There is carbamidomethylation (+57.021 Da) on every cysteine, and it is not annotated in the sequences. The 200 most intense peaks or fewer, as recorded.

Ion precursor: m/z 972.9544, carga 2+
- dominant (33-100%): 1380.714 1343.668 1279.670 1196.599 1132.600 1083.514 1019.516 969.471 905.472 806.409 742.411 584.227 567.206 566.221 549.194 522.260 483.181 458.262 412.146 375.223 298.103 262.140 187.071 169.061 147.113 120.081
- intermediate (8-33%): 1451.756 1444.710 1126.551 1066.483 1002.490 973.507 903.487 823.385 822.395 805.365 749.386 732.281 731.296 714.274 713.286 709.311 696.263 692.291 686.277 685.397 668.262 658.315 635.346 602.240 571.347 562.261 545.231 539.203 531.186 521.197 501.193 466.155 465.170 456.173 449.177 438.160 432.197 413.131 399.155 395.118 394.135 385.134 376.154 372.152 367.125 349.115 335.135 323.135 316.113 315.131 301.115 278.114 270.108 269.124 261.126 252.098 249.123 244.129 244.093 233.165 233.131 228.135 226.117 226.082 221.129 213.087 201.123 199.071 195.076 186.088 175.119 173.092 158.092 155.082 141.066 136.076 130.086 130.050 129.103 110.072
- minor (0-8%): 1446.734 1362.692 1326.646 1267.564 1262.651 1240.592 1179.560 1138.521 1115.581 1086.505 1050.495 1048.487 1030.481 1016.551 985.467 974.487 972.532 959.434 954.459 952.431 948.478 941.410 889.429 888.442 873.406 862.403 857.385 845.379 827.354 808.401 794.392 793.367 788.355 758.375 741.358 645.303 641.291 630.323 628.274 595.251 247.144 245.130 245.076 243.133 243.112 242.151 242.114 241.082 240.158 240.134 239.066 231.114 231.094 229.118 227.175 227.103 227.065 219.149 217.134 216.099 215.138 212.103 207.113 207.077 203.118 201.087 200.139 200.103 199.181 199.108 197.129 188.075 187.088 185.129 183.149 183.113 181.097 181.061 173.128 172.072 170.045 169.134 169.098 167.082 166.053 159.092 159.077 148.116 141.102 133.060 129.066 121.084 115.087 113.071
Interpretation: EGENATFINYGNIM[Oxidation]IDK
Confidence: secure, 99%
Mass error: +0.4 ppm
What each peak is: 120.081 [immonium F], 121.084 [immonium F isotope], 129.103 [y1-H2O], 130.086 [y1-NH3], 136.076 [immonium Y], 147.113 [y1], 148.116 [y1 isotope], 155.082 [int. AT-H2O], 158.092 [int. NA-CO], 159.077 [a2], 169.061 [b2-H2O], 172.072 [int. GN], 173.092 [int. AT], 186.088 [int. NA], 187.071 [b2], 188.075 [b2 isotope], 200.139 [int. IN-CO], 201.123 [int. ID-CO], 216.099 [int. EN-CO], 221.129 [int. TF-CO], 226.082 [int. EN-H2O], 228.135 [int. IN], 229.118 [int. ID], 231.114 [int. TF-H2O], 233.131 [int. IM[Oxidation]-CO], 244.093 [int. EN], 244.129 [y2-H2O], 249.123 [int. TF], 261.126 [int. IM[Oxidation]], 262.140 [y2], 278.114 [int. NY], 298.103 [b3-H2O], 301.115 [int. GEN], 315.131 [int. ENA], 316.113 [b3], 335.135 [int. NYG], 372.152 [int. GENA], 375.223 [y3], 376.154 [int. M[Oxidation]ID], 412.146 [b4-H2O], 413.131 [b4-NH3], 449.177 [int. NYGN], 458.262 [y4-CH4SO], 483.181 [b5-H2O], 501.193 [b5], 522.260 [y4], 571.347 [y5-CH4SO], 584.227 [b6-H2O], 602.240 [b6], 635.346 [y5], 731.296 [b7-H2O], 732.281 [b7-NH3], 742.411 [y7-CH4SO], 749.386 [y6], 758.375 [y13^2], 806.409 [y7], 905.472 [y8-CH4SO], 969.471 [y8], 1019.516 [y9-CH4SO], 1066.483 [y9-NH3], 1083.514 [y9], 1132.600 [y10-CH4SO], 1179.560 [y10-NH3], 1196.599 [y10], 1279.670 [y11-CH4SO], 1326.646 [y11-NH3], 1343.668 [y11], 1380.714 [y12-CH4SO], 1444.710 [y12], 1451.756 [y13-CH4SO]

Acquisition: Species in the dataset: Spodoptera frugiperda and Trichoplusia ni. Sample conditions: strain: Sf21; material: cells; extract: tryptic peptides, high pH reversed-phase prefractionated; method: MaxQuant Andromeda peak list, HCD FTMS. Digestion enzyme: trypsin. These are deconvoluted peaks, so an ion of higher charge, the precursor included, can appear at its 1+ m/z.